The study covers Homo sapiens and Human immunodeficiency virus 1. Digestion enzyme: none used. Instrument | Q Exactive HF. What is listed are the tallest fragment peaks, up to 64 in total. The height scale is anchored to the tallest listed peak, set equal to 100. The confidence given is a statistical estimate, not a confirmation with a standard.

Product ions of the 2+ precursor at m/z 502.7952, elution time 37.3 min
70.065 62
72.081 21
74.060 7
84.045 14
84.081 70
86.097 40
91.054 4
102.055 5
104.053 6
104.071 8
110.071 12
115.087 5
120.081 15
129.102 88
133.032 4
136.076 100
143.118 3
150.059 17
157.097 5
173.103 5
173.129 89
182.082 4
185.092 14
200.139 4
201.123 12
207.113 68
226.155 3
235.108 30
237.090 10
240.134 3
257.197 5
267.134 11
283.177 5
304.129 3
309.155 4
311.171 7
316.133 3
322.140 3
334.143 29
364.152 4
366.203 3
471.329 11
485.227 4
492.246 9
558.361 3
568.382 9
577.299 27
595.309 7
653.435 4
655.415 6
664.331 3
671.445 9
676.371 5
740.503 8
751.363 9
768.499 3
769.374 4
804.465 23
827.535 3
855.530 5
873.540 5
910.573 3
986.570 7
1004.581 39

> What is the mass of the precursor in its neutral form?
1003.576 Da, calculated as (m/z − 1.00728) × 2.

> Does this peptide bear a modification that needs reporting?
Negative.

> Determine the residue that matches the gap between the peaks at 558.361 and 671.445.
A residue mass of 113.084, that of leucine or isoleucine (L/I), matches the observed gap of 113.084.

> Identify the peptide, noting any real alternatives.
SIKKTLPSM (99%)

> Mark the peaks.
173.129 -> a2; 84.081 -> Imm-K-NH3; 70.065 -> Imm-P; 86.097 -> Imm-L/I; 1004.581 -> precursor; 334.143 -> y3; 804.465 -> y7; 150.059 -> y1; 201.123 -> b2; 471.329 -> internal IKKT; 237.090 -> y2; 671.445 -> b6; 740.503 -> a7; 74.060 -> Imm-T; 104.053 -> Imm-M; 855.530 -> b8; 676.371 -> y6; 653.435 -> b6-H2O; 827.535 -> a8; 316.133 -> y3-H2O; 558.361 -> b5; 768.499 -> b7

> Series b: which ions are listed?
b2, b5, b6, b7 and b8.

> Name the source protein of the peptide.
1-acyl-sn-glycerol-3-phosphate acyltransferase epsilon (AGPAT5, Q9NUQ2, Homo sapiens), residues 317 to 325.